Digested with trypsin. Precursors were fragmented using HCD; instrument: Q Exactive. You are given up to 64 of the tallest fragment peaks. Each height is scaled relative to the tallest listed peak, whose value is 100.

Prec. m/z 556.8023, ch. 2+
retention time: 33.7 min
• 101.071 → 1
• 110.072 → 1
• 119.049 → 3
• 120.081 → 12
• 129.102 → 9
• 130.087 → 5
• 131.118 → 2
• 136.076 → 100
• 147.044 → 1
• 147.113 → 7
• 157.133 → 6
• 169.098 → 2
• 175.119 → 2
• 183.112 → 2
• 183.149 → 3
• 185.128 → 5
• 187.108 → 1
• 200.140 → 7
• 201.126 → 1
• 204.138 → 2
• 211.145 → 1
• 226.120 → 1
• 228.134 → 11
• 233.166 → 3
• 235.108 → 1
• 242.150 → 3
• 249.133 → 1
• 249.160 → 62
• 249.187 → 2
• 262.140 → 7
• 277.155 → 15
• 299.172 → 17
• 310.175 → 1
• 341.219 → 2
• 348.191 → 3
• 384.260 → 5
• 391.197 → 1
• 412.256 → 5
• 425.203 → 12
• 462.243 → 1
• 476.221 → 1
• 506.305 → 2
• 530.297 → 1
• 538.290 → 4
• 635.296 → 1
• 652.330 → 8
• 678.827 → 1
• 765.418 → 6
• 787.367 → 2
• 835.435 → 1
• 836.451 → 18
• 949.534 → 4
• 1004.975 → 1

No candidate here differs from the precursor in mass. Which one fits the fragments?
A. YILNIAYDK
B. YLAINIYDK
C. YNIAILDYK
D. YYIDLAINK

B, that is, YLAINIYDK.

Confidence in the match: 0.99
Peak identities: 136.076 (imm Y); 249.160 (a_2); 836.451 (y_7); 299.172 (internal-AIN); 277.155 (b_2); 425.203 (y_3); 228.134 (internal-IN); 129.102 (y_1-H2O); 652.330 (y_5); 147.113 (y_1); 262.140 (y_2); 200.140 (internal-IN-CO); 157.133 (internal-LA-CO); 765.418 (y_6); 412.256 (internal-LAIN); 185.128 (internal-LA); 130.087 (y_1-NH3); 538.290 (y_4); 949.534 (y_8); 348.191 (b_3); 341.219 (internal-INI); 391.197 (internal-NIY)